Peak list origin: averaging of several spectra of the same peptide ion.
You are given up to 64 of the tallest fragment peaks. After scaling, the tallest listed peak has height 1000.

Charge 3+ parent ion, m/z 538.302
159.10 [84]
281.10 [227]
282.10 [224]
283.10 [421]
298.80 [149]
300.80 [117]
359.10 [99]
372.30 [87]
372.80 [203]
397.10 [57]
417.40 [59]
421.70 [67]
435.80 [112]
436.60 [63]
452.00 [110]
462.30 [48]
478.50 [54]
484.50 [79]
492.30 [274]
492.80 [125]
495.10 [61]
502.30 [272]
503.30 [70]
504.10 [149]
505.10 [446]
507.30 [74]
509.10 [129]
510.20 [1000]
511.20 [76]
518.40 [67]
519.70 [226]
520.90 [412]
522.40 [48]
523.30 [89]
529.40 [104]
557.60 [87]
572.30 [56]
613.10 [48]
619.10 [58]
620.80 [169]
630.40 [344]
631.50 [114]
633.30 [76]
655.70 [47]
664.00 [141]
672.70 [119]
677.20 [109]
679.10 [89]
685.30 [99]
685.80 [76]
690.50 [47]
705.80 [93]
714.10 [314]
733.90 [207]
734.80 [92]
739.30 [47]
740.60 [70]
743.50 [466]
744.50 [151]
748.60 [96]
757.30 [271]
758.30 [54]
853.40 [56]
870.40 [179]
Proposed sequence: SVAQDAANILQEILK, 99%
Mods: none
Formula: C70H121N19O24
Share of listed intensity explained: 34%
Bonds covered: 8 of 14
Source protein: Taz1-interacting factor 1 (taf1, O14261)
Protein positions: 258-272
Residues whose order the peaks leave open: S1-V2, A3-A6, A7-N8
Fragment annotation: 159.10 (a2), 372.30 (y6²⁺), 435.80 (b9²⁺), 492.30 (b10²⁺), 502.30 (y4), 503.30 (y4 isotope), 572.30 (b6), 620.80 (b12²⁺), 630.40 (y5), 631.50 (y5 isotope), 714.10 (y13²⁺), 733.90 (b14²⁺), 739.30 (b8-H2O), 743.50 (y6), 744.50 (y6 isotope), 757.30 (b8), 758.30 (b8 isotope), 853.40 (b9-NH3), 870.40 (b9)

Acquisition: This one is from Schizosaccharomyces pombe. Fragmentation technique: CID. Expect fragment mass errors of up to 0.5 m/z.